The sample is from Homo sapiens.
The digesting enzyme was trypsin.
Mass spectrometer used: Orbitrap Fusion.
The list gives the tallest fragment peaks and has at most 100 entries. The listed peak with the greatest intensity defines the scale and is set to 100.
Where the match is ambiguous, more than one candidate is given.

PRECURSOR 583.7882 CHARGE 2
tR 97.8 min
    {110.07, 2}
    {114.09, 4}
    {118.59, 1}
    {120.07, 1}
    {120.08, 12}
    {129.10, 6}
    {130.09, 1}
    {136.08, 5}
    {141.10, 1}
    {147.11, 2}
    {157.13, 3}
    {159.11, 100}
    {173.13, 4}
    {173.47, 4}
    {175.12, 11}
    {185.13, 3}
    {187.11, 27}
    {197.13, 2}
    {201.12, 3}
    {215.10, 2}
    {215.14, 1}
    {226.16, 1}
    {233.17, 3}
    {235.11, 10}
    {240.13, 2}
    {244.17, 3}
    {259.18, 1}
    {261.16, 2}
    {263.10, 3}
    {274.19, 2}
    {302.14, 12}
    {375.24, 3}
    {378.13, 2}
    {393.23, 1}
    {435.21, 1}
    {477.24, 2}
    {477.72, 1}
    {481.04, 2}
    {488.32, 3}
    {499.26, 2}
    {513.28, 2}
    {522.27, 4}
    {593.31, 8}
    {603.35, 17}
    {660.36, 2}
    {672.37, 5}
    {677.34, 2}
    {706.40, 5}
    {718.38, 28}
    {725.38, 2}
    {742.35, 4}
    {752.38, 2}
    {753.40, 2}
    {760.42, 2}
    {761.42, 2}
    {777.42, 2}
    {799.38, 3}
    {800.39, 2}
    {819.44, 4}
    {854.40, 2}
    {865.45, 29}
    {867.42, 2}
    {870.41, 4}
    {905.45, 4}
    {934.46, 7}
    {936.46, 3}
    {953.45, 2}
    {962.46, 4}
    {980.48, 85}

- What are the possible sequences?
  SVDFDS[+27.9949]LTVR, probability 90%

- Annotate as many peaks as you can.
  m/z 120.08: imm F
m/z 159.11: a2
m/z 173.13: int TV-CO
m/z 175.12: y1
m/z 187.11: b2
m/z 197.13: int LT-H2O
m/z 201.12: int TV
m/z 215.10: int VD
m/z 215.14: int LT
m/z 235.11: int DF-CO
m/z 263.10: int DF
m/z 274.19: y2
m/z 302.14: b3
m/z 375.24: y3
m/z 378.13: int DFD
m/z 488.32: y4
m/z 603.35: y5
m/z 718.38: y6
m/z 865.45: y7
m/z 962.46: y8-H2O
m/z 980.48: y8